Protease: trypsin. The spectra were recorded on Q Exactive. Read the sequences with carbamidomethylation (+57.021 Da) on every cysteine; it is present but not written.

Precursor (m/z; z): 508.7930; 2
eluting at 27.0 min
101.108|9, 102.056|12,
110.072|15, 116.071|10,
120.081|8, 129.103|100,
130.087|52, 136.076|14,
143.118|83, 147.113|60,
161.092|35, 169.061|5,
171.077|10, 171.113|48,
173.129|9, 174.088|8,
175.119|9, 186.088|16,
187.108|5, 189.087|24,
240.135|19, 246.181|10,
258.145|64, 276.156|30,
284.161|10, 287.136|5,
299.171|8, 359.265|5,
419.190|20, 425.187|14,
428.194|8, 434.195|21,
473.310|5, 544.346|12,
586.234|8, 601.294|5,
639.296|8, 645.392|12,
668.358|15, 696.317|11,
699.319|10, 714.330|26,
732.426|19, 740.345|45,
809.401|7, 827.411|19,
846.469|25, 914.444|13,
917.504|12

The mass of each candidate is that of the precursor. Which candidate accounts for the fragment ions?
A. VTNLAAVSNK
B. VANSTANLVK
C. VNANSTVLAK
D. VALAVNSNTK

Option B. The number of matched b and y ions is 2 for A, 10 for B, 3 for C and 4 for D.

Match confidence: high, 99%
Ion assignments: 147.113 [y1] | 246.181 [y2] | 359.265 [y3] | 473.310 [y4] | 544.346 [y5] | 645.392 [y6] | 732.426 [y7] | 846.469 [y8] | 917.504 [y9] | 171.113 [b2] | 129.103 [y1-H2O] | 130.087 [y1-NH3] | 143.118 [a2] | 287.136 [int. TAN] | 299.171 [int. ANL] | 101.108 [immonium K]